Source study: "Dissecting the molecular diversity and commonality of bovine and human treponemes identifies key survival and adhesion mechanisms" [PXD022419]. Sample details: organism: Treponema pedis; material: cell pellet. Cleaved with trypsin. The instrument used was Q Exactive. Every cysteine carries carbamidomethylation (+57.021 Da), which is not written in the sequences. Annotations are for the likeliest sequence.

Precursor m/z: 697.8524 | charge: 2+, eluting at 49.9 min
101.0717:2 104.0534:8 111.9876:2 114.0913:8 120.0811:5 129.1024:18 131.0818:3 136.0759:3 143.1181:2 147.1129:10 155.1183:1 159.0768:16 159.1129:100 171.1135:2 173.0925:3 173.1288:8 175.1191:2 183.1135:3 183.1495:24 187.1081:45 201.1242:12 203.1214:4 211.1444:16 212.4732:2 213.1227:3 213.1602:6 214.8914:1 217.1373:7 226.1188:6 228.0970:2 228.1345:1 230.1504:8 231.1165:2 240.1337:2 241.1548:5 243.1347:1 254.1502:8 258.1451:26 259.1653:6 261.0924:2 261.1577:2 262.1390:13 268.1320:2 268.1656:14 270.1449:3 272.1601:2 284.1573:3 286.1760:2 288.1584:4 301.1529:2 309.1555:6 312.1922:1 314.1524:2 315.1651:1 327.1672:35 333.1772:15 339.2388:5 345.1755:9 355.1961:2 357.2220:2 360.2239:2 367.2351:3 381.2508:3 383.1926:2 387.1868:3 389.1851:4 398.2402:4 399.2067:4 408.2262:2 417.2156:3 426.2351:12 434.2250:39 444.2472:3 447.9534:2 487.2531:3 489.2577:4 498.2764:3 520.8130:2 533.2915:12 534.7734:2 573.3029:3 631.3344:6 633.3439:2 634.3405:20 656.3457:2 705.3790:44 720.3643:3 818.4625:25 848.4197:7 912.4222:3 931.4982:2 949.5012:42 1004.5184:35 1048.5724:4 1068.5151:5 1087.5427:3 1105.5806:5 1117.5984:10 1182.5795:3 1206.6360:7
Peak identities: 104.05: immonium M | 120.08: immonium F | 129.10: y1-H2O | 143.12: a2 | 147.11: y1 | 171.11: b2 | 254.15: b3-H2O | 261.16: y2 | 272.16: b3 | 360.22: y3 | 383.19: b4-H2O | 489.26: y4
Proposed peptides:
* LGTENLFMEVNK (prob. 0.90)
Chemical formula: C61H99N15O20S
Calculated mass: 1393.6912 Da
Intensity explained: 8%
Bonds covered: 6 of 11
From protein: Methyl-accepting chemotaxis protein (TPE_1430, S5ZUQ2)
Residues whose order the peaks leave open: L1-G2, E4-M8
Probable second peptide in the scan: SVTGVMLATVTADK (2+, m/z 696.88): 187.11: b2 | 262.14: y2 | 333.18: y3 | 345.18: b4 | 434.23: y4 | 444.25: b5 | 533.29: y5 | 634.34: y6 | 705.38: y7 | 818.46: y8 | 949.50: y9 | 1048.57: y10 | 1206.64: y12